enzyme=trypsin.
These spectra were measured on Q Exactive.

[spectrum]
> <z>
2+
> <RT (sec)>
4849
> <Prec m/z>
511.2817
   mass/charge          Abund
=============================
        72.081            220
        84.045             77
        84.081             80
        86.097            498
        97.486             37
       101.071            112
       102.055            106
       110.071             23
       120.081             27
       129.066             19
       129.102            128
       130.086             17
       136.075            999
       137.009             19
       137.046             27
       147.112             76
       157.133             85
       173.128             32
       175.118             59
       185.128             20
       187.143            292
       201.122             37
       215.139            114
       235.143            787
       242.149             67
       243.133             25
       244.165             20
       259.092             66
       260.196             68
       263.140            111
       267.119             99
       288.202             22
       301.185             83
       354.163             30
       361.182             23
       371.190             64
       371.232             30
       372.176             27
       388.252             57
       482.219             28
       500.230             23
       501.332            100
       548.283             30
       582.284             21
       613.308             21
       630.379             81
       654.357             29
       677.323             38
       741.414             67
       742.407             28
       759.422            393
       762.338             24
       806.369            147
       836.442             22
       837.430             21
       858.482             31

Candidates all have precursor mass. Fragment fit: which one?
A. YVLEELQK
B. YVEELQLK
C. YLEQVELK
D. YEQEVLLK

The answer is B, YVEELQLK. Matches among the b and y ions: 5 for A, 8 for B, 3 for C and 3 for D.

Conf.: almost certain, 99%
Fragment annotation:
- Imm-V, 72.081
- Imm-E-H2O, 84.045
- Imm-K-NH3, 84.081
- Imm-L/I, 86.097
- Imm-Q, 101.071
- Imm-E, 102.055
- y1-H2O, 129.102
- y1-NH3, 130.086
- Imm-Y, 136.075
- y1, 147.112
- EL-CO internal, 215.139
- a2, 235.143
- LQ internal, 242.149
- EL internal, 243.133
- EE internal, 259.092
- y2, 260.196
- b2, 263.140
- EEL-H2O internal, 354.163
- ELQ internal, 371.190
- y3-NH3, 371.232
- EEL internal, 372.176
- y3, 388.252
- EELQ internal, 500.230
- y4, 501.332
- y5, 630.379
- y6-H2O, 741.414
- y6-NH3, 742.407
- y6, 759.422
- y7, 858.482